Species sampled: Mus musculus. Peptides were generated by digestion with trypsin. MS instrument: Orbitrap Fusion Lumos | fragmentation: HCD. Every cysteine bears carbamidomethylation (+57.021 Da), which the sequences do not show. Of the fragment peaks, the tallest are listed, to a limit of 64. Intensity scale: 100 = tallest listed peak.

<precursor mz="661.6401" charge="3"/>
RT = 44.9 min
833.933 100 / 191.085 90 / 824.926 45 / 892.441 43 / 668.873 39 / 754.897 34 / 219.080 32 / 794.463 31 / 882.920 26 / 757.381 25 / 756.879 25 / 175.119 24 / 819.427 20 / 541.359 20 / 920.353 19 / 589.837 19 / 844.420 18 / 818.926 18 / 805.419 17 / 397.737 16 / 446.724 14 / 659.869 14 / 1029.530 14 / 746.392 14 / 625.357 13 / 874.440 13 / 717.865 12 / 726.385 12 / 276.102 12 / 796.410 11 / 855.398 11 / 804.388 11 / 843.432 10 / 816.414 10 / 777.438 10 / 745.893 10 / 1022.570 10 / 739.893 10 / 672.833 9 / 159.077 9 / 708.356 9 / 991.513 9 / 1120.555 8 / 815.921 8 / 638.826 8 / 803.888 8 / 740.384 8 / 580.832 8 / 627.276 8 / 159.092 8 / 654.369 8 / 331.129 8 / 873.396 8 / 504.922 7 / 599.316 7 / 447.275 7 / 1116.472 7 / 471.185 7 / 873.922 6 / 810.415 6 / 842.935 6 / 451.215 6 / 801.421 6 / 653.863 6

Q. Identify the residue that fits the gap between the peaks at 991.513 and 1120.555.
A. The step is 129.042; glutamate (E) has residue mass 129.043 and matches it.

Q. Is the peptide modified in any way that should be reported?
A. Yes, namely phosphorylation on S15.

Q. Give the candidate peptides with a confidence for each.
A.
1. SMGTGDSAGVEVPSS(+79.97)PLRR | high
2. SMGTGDSAGVEVPS(+79.97)SPLRR | very low

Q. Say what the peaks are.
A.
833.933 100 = y17-H3PO4++ / 191.085 90 = a2 / 824.926 45 = ? / 892.441 43 = y7 / 668.873 39 = y13-H3PO4++ / 754.897 34 = y15-H3PO4++ / 219.080 32 = b2 / 794.463 31 = y7-H3PO4 / 882.920 26 = y17++ / 757.381 25 = ? / 756.879 25 = ? / 175.119 24 = y1 / 819.427 20 = ? / 541.359 20 = y4 / 920.353 19 = ? / 589.837 19 = y11-H3PO4++ / 844.420 18 = ? / 818.926 18 = ? / 805.419 17 = y16-H3PO4++ / 397.737 16 = y7-H3PO4++ / 446.724 14 = y7++ / 659.869 14 = ? / 1029.530 14 = ? / 746.392 14 = ? / 625.357 13 = y12-H3PO4++ / 874.440 13 = y7-H2O / 717.865 12 = y13++ / 726.385 12 = y14-H3PO4++ / 276.102 12 = b3 / 796.410 11 = ? / 855.398 11 = ? / 804.388 11 = y15++ isotope / 843.432 10 = ? / 816.414 10 = ? / 777.438 10 = ? / 745.893 10 = ? / 1022.570 10 = y9-H3PO4 / 739.893 10 = ? / 672.833 9 = ? / 159.077 9 = int(GT) / 708.356 9 = y5 / 991.513 9 = y8 / 1120.555 8 = y9 / 815.921 8 = ? / 638.826 8 = y11++ / 803.888 8 = y15++ / 740.384 8 = ? / 580.832 8 = ? / 627.276 8 = ? / 159.092 8 = ? / 654.369 8 = ? / 331.129 8 = int(GTGD) / 873.396 8 = ? / 504.922 7 = ? / 599.316 7 = ? / 447.275 7 = y8-H3PO4++ / 1116.472 7 = ? / 471.185 7 = ? / 873.922 6 = y17-H2O++ / 810.415 6 = ? / 842.935 6 = ? / 451.215 6 = ? / 801.421 6 = ? / 653.863 6 = ?

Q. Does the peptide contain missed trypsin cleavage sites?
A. 1 altogether: after R18.

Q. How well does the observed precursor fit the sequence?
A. m/z (calc) = 661.6382; error = +2.8 ppm.

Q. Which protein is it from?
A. Zinc finger C3HC-type protein 1 (Zc3hc1, Q80YV2), residues 380 to 398.